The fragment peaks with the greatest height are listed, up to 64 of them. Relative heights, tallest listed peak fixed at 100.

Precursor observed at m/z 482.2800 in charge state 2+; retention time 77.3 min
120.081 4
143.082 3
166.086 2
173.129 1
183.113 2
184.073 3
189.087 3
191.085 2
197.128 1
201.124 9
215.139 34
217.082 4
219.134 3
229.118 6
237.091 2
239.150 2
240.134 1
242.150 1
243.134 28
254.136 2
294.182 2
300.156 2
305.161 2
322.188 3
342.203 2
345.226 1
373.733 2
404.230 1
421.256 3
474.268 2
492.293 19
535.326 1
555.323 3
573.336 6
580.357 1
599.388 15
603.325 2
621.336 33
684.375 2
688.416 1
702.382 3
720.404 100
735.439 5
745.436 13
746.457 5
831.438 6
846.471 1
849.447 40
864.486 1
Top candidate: VESLIQKF
Chance of being right: 75%
Also possible: VESLLQKF, 15%
Neutral mass: 962.545 Da
Fragment ions, taking the likeliest candidate: 120.081 = imm(F), 166.086 = y1, 201.124 = a2, 229.118 = b2, 294.182 = y2, 404.230 = y3-H2O, 535.326 = y4, 735.439 = y6, 846.471 = y7-H2O, 864.486 = y7

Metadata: Biological source: Homo sapiens. No protease was used to prepare these peptides. Instrument: Orbitrap Ascend.